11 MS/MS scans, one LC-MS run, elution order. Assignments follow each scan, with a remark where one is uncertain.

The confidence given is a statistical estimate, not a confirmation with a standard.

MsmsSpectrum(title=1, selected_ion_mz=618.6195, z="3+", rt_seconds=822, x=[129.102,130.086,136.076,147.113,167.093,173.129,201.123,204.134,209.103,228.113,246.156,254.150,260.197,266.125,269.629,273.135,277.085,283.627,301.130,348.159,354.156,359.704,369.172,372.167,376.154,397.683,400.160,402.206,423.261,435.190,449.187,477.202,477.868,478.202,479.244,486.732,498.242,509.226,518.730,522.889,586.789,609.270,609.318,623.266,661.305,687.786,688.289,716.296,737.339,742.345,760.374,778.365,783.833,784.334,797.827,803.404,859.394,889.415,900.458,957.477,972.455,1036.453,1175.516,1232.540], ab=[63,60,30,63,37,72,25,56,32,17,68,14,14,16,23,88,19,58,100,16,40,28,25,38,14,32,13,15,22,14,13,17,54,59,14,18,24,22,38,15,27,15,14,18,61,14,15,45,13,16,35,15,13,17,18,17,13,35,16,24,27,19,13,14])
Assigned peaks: y(1)-H2O (129.10); y(1)-NH3 (130.09); immonium Y (136.08); y(1) (147.11); y(2) (260.20); a(2) (273.14); b(2) (301.13); b(3)-H2O (354.16); b(6)(2+) (369.17); b(3) (372.17); y(6)(2+) (402.21); y(3) (423.26); b(7)(2+) (449.19); y(8)(2+) (479.24); b(4) (509.23); y(5) (609.32); b(10)(2+) (623.27); b(12)(2+) (716.30); b(6) (737.34); b(13)(2+) (797.83); y(6) (803.40); y(8) (957.48); y(10) (1232.54)
Candidate sequences: {"HYAHIDC(cam)PGH(cam)ADYIK": 0.70, "another sequence or form": 0.30}
Precursor neutral mass: 1852.837 Da

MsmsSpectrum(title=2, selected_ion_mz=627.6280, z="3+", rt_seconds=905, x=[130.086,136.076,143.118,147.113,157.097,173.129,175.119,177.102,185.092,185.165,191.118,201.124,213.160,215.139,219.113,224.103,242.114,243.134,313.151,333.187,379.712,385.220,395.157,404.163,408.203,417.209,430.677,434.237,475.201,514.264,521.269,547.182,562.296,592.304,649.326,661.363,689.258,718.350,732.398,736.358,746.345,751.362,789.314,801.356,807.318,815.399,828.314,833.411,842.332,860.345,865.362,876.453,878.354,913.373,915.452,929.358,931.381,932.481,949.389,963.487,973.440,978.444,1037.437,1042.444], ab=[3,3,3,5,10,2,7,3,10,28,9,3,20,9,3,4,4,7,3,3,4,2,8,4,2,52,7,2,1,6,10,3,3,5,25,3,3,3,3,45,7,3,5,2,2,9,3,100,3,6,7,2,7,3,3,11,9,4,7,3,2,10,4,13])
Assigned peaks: PS-CO internal (157.10); y(1) (175.12); PS internal (185.09); a(2) (215.14); PSG-H2O internal (224.10); PSG internal (242.11); b(2) (243.13); PSGA internal (313.15); y(3) (333.19); y(9)-H2O(2+) (408.20); y(9)(2+) (417.21); y(4) (434.24); y(5) (521.27); y(6) (592.30); y(7) (649.33); y(8)-H2O (718.35); y(8) (736.36); b(8)-H2O (789.31); b(8) (807.32); y(9)-H2O (815.40); y(9) (833.41); b(9)-H2O (860.35); b(9) (878.35); y(10)-NH3 (915.45); b(10)-H2O (931.38); y(10) (932.48); b(10) (949.39)
Candidate sequences: {"LEDGSM(ox)GTAAVPSGASTGTR": 0.99}
Chemical formula: C74H125N23O32S
Calculated monoisotopic mass: 1879.8582 Da
Intensity explained: 63%
Precursor neutral mass: 1879.862 Da

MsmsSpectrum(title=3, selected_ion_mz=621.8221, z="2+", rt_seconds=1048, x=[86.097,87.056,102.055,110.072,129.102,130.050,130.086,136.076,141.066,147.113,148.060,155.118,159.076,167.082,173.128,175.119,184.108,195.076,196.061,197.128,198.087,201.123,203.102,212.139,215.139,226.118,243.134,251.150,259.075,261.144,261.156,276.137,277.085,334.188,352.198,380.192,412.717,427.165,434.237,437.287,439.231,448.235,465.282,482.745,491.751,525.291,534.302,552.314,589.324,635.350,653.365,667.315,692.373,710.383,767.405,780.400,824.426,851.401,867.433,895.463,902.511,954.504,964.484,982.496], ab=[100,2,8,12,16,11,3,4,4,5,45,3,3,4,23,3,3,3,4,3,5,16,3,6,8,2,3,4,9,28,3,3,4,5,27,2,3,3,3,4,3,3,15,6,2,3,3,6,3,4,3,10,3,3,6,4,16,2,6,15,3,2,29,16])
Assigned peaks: immonium L/I (86.10); immonium E (102.06); immonium H (110.07); y(1)-H2O (130.05); TG-H2O internal (141.07); y(1) (148.06); TG internal (159.08); IS-CO internal (173.13); b(2)-H2O (197.13); IS internal (201.12); b(2) (215.14); y(2)-H2O (243.13); HI internal (251.15); y(2) (261.14); b(3)-H2O (334.19); b(3) (352.20); b(9)(2+) (412.72); a(4) (437.29); b(10)-H2O(2+) (439.23); b(10)(2+) (448.24); b(4) (465.28); b(11)-H2O(2+) (482.75); b(11)(2+) (491.75); b(5)-H2O (534.30); b(5) (552.31); b(6)-H2O (635.35); b(6) (653.37); b(7)-H2O (692.37); b(7) (710.38); b(8) (767.41); b(9) (824.43); b(10) (895.46); a(11) (954.50); b(11)-H2O (964.48); b(11) (982.50)
Candidate sequences: {"ITHISTGGGASLE": 0.99}
Chemical formula: C52H87N15O20
Calculated monoisotopic mass: 1241.6252 Da
Intensity explained: 78%
Precursor neutral mass: 1241.630 Da

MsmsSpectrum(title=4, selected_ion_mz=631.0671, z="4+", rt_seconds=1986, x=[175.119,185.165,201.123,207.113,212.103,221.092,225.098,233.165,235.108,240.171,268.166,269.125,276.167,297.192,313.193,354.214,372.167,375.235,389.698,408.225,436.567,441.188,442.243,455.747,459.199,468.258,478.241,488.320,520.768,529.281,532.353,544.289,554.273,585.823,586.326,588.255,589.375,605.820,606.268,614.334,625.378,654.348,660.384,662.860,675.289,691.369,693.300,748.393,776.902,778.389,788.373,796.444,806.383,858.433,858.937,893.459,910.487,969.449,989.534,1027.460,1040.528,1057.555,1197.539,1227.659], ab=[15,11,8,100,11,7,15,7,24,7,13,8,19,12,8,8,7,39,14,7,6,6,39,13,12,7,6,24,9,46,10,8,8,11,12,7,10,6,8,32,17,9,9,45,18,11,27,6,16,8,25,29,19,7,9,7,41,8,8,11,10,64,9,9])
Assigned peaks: y(1) (175.12); SI internal (201.12); a(2) (207.11); GGP internal (212.10); YG internal (221.09); SH internal (225.10); b(2) (235.11); PGI internal (268.17); GGGP internal (269.13); y(2) (276.17); y(5)(2+) (313.19); FSH internal (372.17); y(3) (375.24); y(12)(3+) (442.24); y(8)(2+) (455.75); FSHS internal (459.20); y(4) (488.32); y(9)-NH3(2+) (520.77); y(9)(2+) (529.28); y(10)(2+) (585.82); y(10)(2+) iso1 (586.33); b(5)-H2O (588.26); y(11)-NH3(2+) (605.82); b(5) (606.27); y(11)(2+) (614.33); y(5) (625.38); y(12)-NH3(2+) (654.35); y(12)(2+) (662.86); b(6)-H2O (675.29); y(13)(2+) (691.37); b(6) (693.30); y(15)(2+) (748.39); y(16)(2+) (776.90); a(7) (778.39); b(7)-H2O (788.37); y(7) (796.44); b(7) (806.38); y(17)(2+) (858.43); y(17)(2+) iso1 (858.94); y(8)-NH3 (893.46); y(8) (910.49); b(8) (969.45); y(9)-NH3 (1040.53); y(9) (1057.56); b(12) (1197.54); y(11) (1227.66)
Candidate sequences: {"SFFSHSIYGGGGPGIFNGNHIVTR": 0.99}
Chemical formula: C115H165N33O32
Calculated monoisotopic mass: 2520.2298 Da
Intensity explained: 85%
Precursor neutral mass: 2520.239 Da

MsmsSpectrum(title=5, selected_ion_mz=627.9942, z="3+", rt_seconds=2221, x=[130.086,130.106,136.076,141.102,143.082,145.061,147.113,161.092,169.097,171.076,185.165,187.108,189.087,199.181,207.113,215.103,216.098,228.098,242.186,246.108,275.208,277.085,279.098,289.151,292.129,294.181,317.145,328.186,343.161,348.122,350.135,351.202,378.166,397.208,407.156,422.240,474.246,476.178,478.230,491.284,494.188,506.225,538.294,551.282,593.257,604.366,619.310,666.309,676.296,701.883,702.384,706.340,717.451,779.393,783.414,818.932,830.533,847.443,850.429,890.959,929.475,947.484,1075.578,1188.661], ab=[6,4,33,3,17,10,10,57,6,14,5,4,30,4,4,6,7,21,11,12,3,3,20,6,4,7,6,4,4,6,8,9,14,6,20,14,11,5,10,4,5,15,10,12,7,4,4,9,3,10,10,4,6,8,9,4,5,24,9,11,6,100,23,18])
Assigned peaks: y(1)-NH3 (130.09); immonium Y (136.08); y(1) (147.11); y(3)-NH3(2+) (187.11); y(2) (275.21); b(2) (277.09); b(3) (348.12); y(4) (491.28); y(5) (604.37); y(6) (717.45); y(7) (830.53); y(10)-NH3 (1188.66)
Candidate sequences: {"M(ox)EAVIDDPYILITDKK via the M+2 peak": 0.40, "M(ox)EAVLDDPYILITDKK via the M+2 peak": 0.40, "another sequence or form": 0.20}
Mass alone cannot separate the I and L versions.
Precursor neutral mass: 1880.961 Da (M+2 peak)

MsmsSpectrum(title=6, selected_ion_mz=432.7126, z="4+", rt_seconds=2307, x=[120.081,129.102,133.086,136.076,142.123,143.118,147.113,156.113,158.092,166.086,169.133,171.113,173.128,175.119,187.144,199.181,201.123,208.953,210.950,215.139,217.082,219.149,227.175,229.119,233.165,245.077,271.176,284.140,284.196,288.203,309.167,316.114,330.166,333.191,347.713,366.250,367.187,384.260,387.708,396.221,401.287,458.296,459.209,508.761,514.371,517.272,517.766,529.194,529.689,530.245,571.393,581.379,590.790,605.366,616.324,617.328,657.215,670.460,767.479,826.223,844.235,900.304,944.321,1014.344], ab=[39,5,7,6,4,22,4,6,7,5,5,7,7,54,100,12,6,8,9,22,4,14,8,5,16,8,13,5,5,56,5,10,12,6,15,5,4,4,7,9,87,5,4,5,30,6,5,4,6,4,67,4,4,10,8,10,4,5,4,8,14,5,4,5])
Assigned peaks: GL-CO internal (143.12); y(1)-NH3 (158.09); GL internal (171.11); y(1) (175.12); a(2) (187.14); LL-CO internal (199.18); LD-CO internal (201.12); b(2) (215.14); DE-CO internal (217.08); LL internal (227.18); LD internal (229.12); DE internal (245.08); y(2)-NH3 (271.18); GLL internal (284.20); y(2) (288.20); DEA internal (316.11); b(3) (330.17); y(3)-NH3 (384.26); y(3) (401.29); b(4) (459.21); y(4) (514.37); y(10)-H2O(2+) (517.27); y(10)-NH3(2+) (517.77); b(5) (530.25); y(5) (571.39); y(11)-H2O(2+) (590.79); y(6) (670.46); y(7)-NH3 (767.48); b(9) (944.32)
Candidate sequences: {"TLDEAM(ox)AGDNVGLLLR, carrying an aluminium ion in place of three protons (+23.958 Da) at an undetermined site": 0.90}
Precursor neutral mass: 1726.821 Da

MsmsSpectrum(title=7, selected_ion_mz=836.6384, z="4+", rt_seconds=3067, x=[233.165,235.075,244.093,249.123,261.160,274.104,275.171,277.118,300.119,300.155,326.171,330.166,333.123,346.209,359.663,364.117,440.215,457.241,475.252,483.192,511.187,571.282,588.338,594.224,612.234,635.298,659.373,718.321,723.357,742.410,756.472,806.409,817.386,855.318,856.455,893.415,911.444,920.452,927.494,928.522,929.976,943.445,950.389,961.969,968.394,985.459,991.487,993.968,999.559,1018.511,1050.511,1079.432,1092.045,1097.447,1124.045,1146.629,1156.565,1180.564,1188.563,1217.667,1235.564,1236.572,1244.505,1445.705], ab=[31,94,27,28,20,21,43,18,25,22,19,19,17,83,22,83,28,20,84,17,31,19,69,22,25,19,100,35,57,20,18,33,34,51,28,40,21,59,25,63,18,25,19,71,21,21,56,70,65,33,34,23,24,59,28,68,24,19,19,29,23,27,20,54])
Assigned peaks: FL-CO internal (233.17); b(2) (235.08); GEG internal (244.09); FT internal (249.12); FL internal (261.16); y(3) (275.17); EF internal (277.12); b(3)-CH4SO (300.12); EGL internal (300.16); y(4) (346.21); b(3) (364.12); y(5)-H2O (457.24); y(5) (475.25); a(4) (483.19); b(4) (511.19); y(6) (588.34); b(5)-H2O (594.22); b(5) (612.23); y(7) (659.37); b(8) (855.32); y(25)(3+) (911.44); y(17)(2+) (943.45); b(9)-H2O (950.39); y(18)-NH3(2+) (985.46); y(18)(2+) (993.97); y(19)(2+) (1050.51); b(10)-H2O (1079.43); b(10) (1097.45); y(20)(2+) (1124.05); y(21)(2+) (1188.56); b(11) (1244.51)
Candidate sequences: {"SM(ox)EFTGEGLEFLTMDDRFTIANM(diox)AIEAGAK": 0.45, "SM(ox)EFTGEGLEFLTM(diox)DDRFTIANMAIEAGAK": 0.40, "another sequence or form": 0.15}
Same sequence; the site is what is uncertain.
Precursor neutral mass: 3342.524 Da

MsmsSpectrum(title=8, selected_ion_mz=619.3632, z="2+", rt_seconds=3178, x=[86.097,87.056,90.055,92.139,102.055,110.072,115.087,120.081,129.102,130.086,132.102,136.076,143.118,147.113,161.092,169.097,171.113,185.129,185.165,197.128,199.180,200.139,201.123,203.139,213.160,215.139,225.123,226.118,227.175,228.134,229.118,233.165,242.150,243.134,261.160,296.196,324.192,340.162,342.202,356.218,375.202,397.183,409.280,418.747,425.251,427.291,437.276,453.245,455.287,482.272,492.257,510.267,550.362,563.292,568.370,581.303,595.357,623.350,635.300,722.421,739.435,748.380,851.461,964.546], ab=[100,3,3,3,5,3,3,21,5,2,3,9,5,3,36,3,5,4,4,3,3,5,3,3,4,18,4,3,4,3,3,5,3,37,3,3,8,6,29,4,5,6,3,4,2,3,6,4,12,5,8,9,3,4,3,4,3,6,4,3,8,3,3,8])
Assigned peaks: immonium L/I (86.10); y(1) (90.06); a(1) (102.06); IG-CO internal (143.12); y(2) (161.09); PA internal (169.10); IG internal (171.11); LA internal (185.13); LV-CO internal (185.17); II-CO internal (199.18); LV internal (213.16); a(2) (215.14); b(2)-H2O (225.12); GPA internal (226.12); II internal (227.18); IGG internal (228.13); AGL internal (242.15); b(2) (243.13); b(3)-H2O (324.19); b(3) (342.20); a(4) (427.29); b(4)-H2O (437.28); b(4) (455.29); b(5)-H2O (550.36); b(5) (568.37); b(8) (739.44); b(11) (964.55)
Candidate sequences: {"ELVIIGGGPAGLAA": 0.99}
Chemical formula: C56H96N14O17
Calculated monoisotopic mass: 1236.7078 Da
Intensity explained: 65%
Precursor neutral mass: 1236.712 Da

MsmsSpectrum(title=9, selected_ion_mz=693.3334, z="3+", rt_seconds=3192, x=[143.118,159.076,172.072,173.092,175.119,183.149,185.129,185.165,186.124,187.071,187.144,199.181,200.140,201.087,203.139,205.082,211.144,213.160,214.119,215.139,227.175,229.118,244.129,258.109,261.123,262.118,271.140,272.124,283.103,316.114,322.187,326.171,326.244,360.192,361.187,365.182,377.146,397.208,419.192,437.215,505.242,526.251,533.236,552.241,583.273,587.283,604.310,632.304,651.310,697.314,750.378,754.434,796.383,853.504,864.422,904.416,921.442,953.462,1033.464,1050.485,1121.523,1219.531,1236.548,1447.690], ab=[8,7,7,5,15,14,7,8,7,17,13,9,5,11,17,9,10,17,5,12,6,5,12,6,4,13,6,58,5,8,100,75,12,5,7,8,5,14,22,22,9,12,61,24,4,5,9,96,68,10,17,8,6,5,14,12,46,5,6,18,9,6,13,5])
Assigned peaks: DA-CO internal (159.08); GN internal (172.07); AE-CO internal (173.09); y(1) (175.12); PL-CO internal (183.15); NV-CO internal (186.12); DA internal (187.07); AE internal (201.09); PL internal (211.14); NV internal (214.12); LD internal (229.12); a(2) (244.13); AEG internal (258.11); FN internal (262.12); GNV internal (271.14); b(2) (272.12); DAE internal (316.11); y(2) (322.19); PLD internal (326.17); FNV internal (361.19); DFN internal (377.15); PLDA internal (397.21); b(3) (419.19); y(3) (437.22); a(4) (505.24); PLDAE internal (526.25); b(4) (533.24); y(4) (552.24); PLDAEG internal (583.27); a(5) (604.31); b(5) (632.30); y(5) (651.31); y(6) (750.38); y(7) (864.42); y(8)-NH3 (904.42); y(8) (921.44); y(9)-NH3 (1033.46); y(9) (1050.49); y(10) (1121.52); y(11)-NH3 (1219.53); y(11) (1236.55)
Candidate sequences: {"(cam)-VDFNVPLDAEGNVVDDFR": 0.75, "another sequence or form": 0.25}
Precursor neutral mass: 2076.978 Da

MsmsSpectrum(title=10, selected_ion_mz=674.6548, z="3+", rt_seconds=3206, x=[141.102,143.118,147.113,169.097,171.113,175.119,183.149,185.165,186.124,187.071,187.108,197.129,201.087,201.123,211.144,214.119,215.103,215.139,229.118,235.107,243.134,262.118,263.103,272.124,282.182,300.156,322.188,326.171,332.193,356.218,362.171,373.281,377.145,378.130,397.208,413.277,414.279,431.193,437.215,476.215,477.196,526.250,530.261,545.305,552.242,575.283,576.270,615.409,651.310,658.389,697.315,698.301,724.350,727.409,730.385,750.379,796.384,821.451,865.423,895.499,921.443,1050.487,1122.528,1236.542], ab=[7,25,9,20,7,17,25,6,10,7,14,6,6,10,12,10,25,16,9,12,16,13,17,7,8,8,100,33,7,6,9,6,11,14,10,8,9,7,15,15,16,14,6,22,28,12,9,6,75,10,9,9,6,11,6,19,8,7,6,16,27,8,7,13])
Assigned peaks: y(1) (175.12); PL-CO internal (183.15); NV-CO internal (186.12); DA internal (187.07); a(2) (187.11); VP internal (197.13); AE internal (201.09); LD-CO internal (201.12); PL internal (211.14); NV internal (214.12); b(2) (215.10); LD internal (229.12); DF-CO internal (235.11); DF internal (263.10); LDA internal (300.16); y(2) (322.19); PLD internal (326.17); b(3) (362.17); DFN(deam) internal (378.13); PLDA internal (397.21); y(3) (437.22); b(4) (477.20); PLDAE internal (526.25); y(4) (552.24); b(5) (576.27); y(5) (651.31); y(6) (750.38); y(8) (921.44); y(9) (1050.49); y(11) (1236.54)
Candidate sequences: {"VDFN(deam)VPLDAEGNVVDDFR": 0.70, "another sequence or form": 0.30}
Precursor neutral mass: 2020.943 Da

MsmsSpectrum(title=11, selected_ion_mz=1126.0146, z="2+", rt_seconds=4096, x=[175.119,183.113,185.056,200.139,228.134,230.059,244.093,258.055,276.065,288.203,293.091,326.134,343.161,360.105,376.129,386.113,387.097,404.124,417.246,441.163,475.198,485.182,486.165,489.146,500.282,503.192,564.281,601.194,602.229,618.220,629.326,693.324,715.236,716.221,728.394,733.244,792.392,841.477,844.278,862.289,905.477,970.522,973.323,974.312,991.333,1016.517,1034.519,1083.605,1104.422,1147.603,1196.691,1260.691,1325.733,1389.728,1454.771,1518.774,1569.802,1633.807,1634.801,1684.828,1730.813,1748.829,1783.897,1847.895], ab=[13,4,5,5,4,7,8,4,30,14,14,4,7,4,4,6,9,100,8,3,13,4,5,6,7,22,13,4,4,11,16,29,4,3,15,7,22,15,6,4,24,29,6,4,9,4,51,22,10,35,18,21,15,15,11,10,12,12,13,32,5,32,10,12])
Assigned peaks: y(1) (175.12); QV-CO internal (200.14); QV internal (228.13); DQ internal (244.09); b(2)-H2O (258.06); b(2) (276.07); DQV internal (343.16); DDE internal (360.11); a(3) (376.13); b(3)-H2O (386.11); b(3)-NH3 (387.10); b(3) (404.12); y(3) (417.25); a(4) (475.20); b(4)-H2O (485.18); b(4)-NH3 (486.17); DDEE internal (489.15); y(4)-CH4SO (500.28); b(4) (503.19); y(4) (564.28); b(5)-NH3 (601.19); b(5) (618.22); y(5)-CH4SO (629.33); y(5) (693.32); b(6)-H2O (715.24); b(6)-NH3 (716.22); y(6)-CH4SO (728.39); b(6) (733.24); y(6) (792.39); y(7)-CH4SO (841.48); b(7)-H2O (844.28); b(7) (862.29); y(7) (905.48); y(8)-CH4SO (970.52); b(8)-H2O (973.32); b(8)-NH3 (974.31); b(8) (991.33); y(8)-H2O (1016.52); y(8) (1034.52); y(9)-CH4SO (1083.61); b(9) (1104.42); y(9) (1147.60); y(10)-CH4SO (1196.69); y(10) (1260.69); y(11)-CH4SO (1325.73); y(11) (1389.73); y(12)-CH4SO (1454.77); y(12) (1518.77); y(13)-CH4SO (1569.80); y(13) (1633.81); y(13) iso1 (1634.80); y(14)-CH4SO (1684.83); y(14)-H2O (1730.81); y(14) (1748.83); y(15)-CH4SO (1783.90); y(15) (1847.90)
Candidate sequences: {"C(cam)DQVDDEELIELVEM(ox)E(me)VR": 0.85, "another sequence or form": 0.15}
Chemical formula: C92H151N23O38S2
Calculated monoisotopic mass: 2250.0032 Da
Intensity explained: 94%
Precursor neutral mass: 2250.015 Da

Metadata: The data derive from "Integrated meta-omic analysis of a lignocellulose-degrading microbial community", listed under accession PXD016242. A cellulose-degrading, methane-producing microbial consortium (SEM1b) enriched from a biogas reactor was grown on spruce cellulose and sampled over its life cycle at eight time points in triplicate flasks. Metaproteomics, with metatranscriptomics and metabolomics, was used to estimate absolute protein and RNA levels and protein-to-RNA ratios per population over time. Recorded for this sample: organism: SEM1b microbial consortium (Ruminiclostridium thermocellum, Coprothermobacter proteolyticus, Methanothermobacter thermautotrophicus and others); material: cells from culture; medium: spruce cellulose medium; time: 38 h. Protease used: trypsin. MS instrument: Q Exactive | fragmentation: HCD.